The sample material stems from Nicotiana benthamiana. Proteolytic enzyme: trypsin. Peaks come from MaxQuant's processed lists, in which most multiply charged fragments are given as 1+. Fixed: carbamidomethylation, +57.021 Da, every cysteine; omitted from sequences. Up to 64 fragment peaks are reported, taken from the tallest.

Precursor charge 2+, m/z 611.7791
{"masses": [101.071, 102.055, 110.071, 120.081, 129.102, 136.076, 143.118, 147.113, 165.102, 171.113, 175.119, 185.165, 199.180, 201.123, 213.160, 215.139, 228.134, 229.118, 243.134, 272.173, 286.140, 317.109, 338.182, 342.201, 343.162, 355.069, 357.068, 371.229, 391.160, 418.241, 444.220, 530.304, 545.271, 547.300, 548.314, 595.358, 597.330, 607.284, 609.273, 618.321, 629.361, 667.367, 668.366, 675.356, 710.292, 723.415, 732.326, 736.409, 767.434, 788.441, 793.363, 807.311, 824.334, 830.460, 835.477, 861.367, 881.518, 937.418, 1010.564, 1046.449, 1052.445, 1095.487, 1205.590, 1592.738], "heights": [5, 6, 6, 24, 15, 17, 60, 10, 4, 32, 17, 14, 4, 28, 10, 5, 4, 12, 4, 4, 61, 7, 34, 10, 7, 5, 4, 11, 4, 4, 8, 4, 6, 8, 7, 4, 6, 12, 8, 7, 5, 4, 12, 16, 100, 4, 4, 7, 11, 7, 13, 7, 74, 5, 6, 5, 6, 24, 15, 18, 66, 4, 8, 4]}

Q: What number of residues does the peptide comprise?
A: Its length is 10 residues.

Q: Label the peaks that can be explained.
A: 175.119 y1 | 338.182 y2 | 710.292 y5 | 824.334 y6 | 937.418 y7 | 1052.445 y8 | 171.113 b2 | 286.140 b3 | 807.311 y6-NH3 | 143.118 a2 | 201.123 internal DI-CO | 228.134 internal IN | 229.118 internal DI | 343.162 internal DIN | 136.076 imm. Y

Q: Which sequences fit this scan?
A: AVDINPCDYR
P(correct): 99%